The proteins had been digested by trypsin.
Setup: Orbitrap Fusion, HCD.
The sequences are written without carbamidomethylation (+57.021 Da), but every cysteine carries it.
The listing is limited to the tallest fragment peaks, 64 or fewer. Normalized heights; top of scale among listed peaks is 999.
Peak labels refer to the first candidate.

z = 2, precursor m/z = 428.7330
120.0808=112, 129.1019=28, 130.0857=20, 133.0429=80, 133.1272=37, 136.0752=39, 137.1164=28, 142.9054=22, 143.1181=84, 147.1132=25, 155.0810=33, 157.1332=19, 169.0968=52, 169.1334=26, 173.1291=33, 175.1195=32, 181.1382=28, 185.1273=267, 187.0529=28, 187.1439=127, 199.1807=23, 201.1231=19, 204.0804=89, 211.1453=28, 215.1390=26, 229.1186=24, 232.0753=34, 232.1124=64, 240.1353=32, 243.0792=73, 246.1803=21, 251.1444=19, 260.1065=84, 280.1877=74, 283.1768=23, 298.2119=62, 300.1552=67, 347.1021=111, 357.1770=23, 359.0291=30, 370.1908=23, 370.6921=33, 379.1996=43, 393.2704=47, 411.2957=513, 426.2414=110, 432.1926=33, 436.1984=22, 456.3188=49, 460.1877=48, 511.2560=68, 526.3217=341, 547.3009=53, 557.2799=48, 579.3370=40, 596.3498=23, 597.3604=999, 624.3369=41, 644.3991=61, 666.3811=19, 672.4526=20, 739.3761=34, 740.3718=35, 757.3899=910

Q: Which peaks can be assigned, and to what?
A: imm C(cam) at 133.0429 | y1 at 185.1273 | internal DL-CO at 201.1231 | internal CA-CO at 204.0804 | internal DL at 229.1186 | internal CA at 232.0753 | a2 at 232.1124 | b2 at 260.1065 | y2 at 298.2119 | internal ADL at 300.1552 | internal CAD at 347.1021 | y6-H2O^2 at 370.1908 | y6^2 at 379.1996 | y3 at 411.2957 | internal CADL at 460.1877 | y4 at 526.3217 | y5 at 597.3604 | y6-H2O at 739.3761 | y6 at 757.3899

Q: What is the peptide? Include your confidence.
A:
1. VCADLIR[Label:13C(6)15N(4)]: 0.99

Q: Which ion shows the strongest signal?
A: Peak m/z 597.3604 -> y5: the last 5 residues (ADLIR), charge 1+.